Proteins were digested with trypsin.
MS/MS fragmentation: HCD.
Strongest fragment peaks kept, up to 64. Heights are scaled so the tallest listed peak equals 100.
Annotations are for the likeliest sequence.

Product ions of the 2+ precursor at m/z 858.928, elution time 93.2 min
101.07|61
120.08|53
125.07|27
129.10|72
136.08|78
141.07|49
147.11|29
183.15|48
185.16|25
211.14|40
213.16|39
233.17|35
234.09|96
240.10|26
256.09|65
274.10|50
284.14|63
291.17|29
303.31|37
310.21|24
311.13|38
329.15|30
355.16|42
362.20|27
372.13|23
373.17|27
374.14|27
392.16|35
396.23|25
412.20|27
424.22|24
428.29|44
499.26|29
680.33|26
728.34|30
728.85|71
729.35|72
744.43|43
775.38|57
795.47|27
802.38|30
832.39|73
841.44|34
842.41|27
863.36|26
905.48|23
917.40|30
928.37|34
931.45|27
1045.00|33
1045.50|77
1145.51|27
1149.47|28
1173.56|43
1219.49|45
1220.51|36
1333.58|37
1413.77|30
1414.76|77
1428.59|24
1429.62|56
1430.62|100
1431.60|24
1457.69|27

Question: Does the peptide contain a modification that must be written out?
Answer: None.

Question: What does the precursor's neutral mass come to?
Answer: 1715.841 Da, from (m/z − 1.00728) × 2.

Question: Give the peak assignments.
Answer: y1 +K at 147.11; y3 +SG at 291.17; y4 +A at 362.20; y5 +H at 499.26; y7 +EF at 775.38; y8 +G at 832.39; y9 +V at 931.45; y10 +N at 1045.50; y11 +Q at 1173.56; y12^2+ +W at 680.33; y13^2+ +P at 728.85; y14^2+ +F at 802.38; y1-H2O at 129.10; a2 at 233.17; int(PWQ) at 412.20; immonium Q at 101.07; immonium F at 120.08; y13^2+ M+1 at 729.35

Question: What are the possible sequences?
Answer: LFPWQNVGEFHASGK, probability 0.99

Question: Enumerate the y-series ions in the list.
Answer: y1, y3, y4, y5, y7, y8, y9, y10, y11, y12, y13 and y14.

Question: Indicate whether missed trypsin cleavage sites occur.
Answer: No site was missed.

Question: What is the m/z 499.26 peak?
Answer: m/z 499.26 is assigned as y5, that is, the last 5 residues (HASGK), charge 1+.